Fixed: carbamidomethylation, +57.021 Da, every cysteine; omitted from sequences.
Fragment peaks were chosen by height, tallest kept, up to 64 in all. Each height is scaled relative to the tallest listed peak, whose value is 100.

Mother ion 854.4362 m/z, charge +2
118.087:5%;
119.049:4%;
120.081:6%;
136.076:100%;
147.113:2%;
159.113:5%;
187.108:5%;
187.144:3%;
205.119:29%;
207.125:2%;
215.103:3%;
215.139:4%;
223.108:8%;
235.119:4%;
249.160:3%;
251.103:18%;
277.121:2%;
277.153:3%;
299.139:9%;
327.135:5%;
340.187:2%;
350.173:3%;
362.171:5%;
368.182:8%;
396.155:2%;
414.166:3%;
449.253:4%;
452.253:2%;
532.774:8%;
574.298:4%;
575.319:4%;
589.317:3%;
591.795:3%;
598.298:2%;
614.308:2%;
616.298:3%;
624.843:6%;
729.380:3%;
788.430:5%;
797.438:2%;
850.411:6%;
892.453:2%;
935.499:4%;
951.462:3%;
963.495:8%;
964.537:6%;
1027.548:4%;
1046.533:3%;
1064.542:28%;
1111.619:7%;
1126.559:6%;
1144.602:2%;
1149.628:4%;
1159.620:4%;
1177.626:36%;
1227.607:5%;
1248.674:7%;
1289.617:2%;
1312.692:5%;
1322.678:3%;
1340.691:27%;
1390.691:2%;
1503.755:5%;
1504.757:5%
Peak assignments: y1 +V (118.087), y2 +S (205.119), y3 +Y (368.182), b2 +LT (215.139), b4 +PH (449.253), b7 +PLE (788.430), b8 +F (935.499), b9 +E (1064.542), b9++ (532.774), b10 +L (1177.626), b10++ (589.317), b11 +Y (1340.691), b12 +Y (1503.755), y2-H2O (187.108), y3-H2O (350.173), b9-H2O (1046.533), b10-H2O (1159.620), b11-H2O (1322.678), a2 (187.144), a10 (1149.628), a11 (1312.692), PH-CO internal (207.125), YS-CO internal (223.108), PH internal (235.119), LY-CO internal (249.160), YS internal (251.103), EF internal (277.121), LY internal (277.153), YY-CO internal (299.139), YY internal (327.135), PLE internal (340.187), YYS-H2O internal (396.155), YYS internal (414.166), PHPLE internal (574.298), PLEFE internal (616.298), PLEFEL internal (729.380), immonium F (120.081), immonium Y (136.076), b12 13C (1504.757)
Proposed peptide: LTPHPLEFELYYSV (99%)
Modified residues: none | Calculated mass: 1706.8556 Da | Matched intensity: 79% | Neutral mass: 1706.858 Da | Order taken from the database: L1-T2, P3-H4, P5-E7

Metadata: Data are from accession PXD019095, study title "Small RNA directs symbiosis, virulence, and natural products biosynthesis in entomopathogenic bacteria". The sample is from Photorhabdus laumondii. Digestion of the proteins employed trypsin. The instrument used was Q Exactive.